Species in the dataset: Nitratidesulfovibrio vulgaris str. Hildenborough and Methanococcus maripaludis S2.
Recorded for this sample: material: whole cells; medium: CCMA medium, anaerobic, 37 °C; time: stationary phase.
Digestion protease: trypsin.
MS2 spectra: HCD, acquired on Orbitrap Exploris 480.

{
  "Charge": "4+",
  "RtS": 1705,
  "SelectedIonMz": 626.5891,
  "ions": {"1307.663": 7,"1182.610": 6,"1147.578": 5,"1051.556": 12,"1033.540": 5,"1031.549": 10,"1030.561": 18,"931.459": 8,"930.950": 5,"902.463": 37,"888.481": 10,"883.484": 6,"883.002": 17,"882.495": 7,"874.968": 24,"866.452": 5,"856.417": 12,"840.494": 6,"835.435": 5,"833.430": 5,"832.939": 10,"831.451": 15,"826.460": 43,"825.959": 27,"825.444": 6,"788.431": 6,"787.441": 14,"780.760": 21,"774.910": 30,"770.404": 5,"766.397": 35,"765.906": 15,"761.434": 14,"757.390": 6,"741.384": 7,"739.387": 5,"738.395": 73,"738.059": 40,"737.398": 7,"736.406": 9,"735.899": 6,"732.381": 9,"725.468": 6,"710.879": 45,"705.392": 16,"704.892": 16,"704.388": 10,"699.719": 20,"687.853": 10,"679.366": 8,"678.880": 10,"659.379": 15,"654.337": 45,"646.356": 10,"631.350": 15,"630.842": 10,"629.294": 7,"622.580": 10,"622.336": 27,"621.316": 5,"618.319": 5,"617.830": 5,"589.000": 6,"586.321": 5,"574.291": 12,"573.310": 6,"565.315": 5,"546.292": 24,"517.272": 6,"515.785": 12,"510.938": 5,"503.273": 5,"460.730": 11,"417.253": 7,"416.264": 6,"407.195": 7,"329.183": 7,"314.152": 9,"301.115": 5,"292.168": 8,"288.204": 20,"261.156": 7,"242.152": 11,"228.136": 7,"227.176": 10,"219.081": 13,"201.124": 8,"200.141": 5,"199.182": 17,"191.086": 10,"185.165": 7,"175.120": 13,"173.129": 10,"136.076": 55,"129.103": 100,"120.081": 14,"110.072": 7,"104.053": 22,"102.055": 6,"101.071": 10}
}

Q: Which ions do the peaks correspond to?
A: y1+ at 175.120; y2+ at 288.204; y3+ at 417.253; y4+ at 546.292; y5+ at 659.379; y6+ at 787.441; y7+ at 902.463; y8+ at 1030.561; y8++ at 515.785; y9++ at 565.315; y10++ at 622.336; y11++ at 678.880; y12++ at 735.899; y17+++ at 699.719; y18+++ at 738.059; y19+++ at 780.760; b2+ at 292.168; b3+ at 407.195; b7++ at 460.730; b8+ at 1033.540; b8++ at 517.272; b9+ at 1147.578; b9++ at 574.291; b10++ at 630.842; b11++ at 687.853; b12++ at 737.398; b18+++ at 739.387; y6-NH3+ at 770.404; imm Q at 101.071; imm E at 102.055; imm Y at 136.076; b10++ 13C at 631.350; y12++ 13C at 736.406; y18+++ 13C at 738.395

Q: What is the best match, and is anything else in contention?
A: YKDLREDININVKDQIEEIR
Conf.: near certain
Likely also present: MSIQLGAQYLEKQEGGK (3+, m/z 627.33): b2+ at 219.081; y3+ at 261.156; b5+ at 573.310; y6+ at 646.356; y8+ at 888.481; y9+ at 1051.556; y12+ at 1307.663